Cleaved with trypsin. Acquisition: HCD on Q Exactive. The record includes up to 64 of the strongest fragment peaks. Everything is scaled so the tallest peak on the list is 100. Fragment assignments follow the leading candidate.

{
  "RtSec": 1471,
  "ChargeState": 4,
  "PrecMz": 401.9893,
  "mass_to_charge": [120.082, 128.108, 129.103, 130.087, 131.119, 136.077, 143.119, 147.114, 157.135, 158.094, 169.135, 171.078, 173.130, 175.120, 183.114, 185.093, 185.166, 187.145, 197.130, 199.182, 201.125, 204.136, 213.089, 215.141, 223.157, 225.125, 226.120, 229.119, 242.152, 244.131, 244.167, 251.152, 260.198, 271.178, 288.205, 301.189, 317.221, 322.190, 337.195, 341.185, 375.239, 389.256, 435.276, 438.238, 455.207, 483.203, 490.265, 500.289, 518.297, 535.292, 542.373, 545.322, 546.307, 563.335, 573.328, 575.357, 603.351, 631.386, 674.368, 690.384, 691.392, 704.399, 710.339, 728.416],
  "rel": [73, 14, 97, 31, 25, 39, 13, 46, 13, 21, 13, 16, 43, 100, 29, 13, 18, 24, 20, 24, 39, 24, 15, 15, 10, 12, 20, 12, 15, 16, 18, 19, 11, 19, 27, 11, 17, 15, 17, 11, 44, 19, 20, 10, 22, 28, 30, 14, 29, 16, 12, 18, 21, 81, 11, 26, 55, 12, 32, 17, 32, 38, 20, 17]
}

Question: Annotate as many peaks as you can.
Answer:
| m/z | ion |
|---|---|
| 175.12 | y(1) |
| 288.21 | y(2) |
| 389.26 | y(3) |
| 518.30 | y(4) |
| 631.39 | y(5) |
| 244.13 | b(2) |
| 341.19 | b(3) |
| 438.24 | b(4) |
| 535.29 | b(5) |
| 158.09 | y(1)-NH3 |
| 271.18 | y(2)-NH3 |
| 500.29 | y(4)-H2O |
| 226.12 | b(2)-H2O |

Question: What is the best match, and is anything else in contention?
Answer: KDPPPKDPVIETIR - firm

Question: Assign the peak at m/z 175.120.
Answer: m/z 175.120, ion y(1), the last residue (R), charge 1+.

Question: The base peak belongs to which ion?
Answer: Ion: y(1). m/z: 175.120. Corresponds to the last residue (R), charge 1+.

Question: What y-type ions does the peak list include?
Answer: y1, y2, y3, y4 and y5.